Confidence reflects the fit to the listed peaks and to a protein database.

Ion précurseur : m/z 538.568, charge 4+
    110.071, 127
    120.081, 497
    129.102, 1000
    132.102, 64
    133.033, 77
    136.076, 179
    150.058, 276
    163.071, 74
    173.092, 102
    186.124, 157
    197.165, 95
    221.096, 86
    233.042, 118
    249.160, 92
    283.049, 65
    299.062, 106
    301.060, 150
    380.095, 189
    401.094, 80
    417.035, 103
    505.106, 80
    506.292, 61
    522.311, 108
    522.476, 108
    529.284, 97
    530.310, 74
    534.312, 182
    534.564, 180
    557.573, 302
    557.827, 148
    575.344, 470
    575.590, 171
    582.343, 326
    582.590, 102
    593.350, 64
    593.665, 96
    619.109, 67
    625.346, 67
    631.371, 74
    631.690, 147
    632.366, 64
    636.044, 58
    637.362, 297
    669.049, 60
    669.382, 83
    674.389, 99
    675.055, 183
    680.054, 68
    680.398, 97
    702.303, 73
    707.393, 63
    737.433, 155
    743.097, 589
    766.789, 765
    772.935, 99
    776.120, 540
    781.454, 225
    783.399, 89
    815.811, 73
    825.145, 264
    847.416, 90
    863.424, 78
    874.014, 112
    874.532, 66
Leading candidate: KLYGKPIRVNKASAHNKNL [secure, 99%]
Formula: C96H163N31O25
Share of listed intensity explained: 18%
Bonds covered: 9 of 18
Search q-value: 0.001
From protein: Splicing factor 3B subunit 4 (SF3B4, Q15427)
Location: 78-96
Species: Homo sapiens
Residues whose order the peaks leave open: G4-K5, P6-A12, S13-A14, H15-N16
What each peak is:
132.102: y_1
625.346: y_5
783.399: y_7
781.454: y_14^2
874.014: y_16^2
637.362: y_17^3
675.055: y_18^3
593.350: b_16^3
636.044: b_17^3
772.935: y_14-NH3^2
534.312: parent-NH3^4
110.071: H immonium
136.076: Y immonium
534.564: parent-NH3^4 13C

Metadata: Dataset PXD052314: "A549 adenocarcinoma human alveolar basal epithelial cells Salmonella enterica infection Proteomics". Organisms in this study: Escherichia coli and Homo sapiens. A549 cells infected with Salmonella enterica; MAPP proteasome-peptide isolation, proteasome pull-down and whole-cell extract; trypsin digestion for shotgun; label-free LC-MS/MS on Orbitrap Exploris 480. Sample conditions: strain: A549; material: cells. The spectra come from peptides that were not subjected to protease digestion. Instrument = Orbitrap Exploris 480; fragmentation = HCD.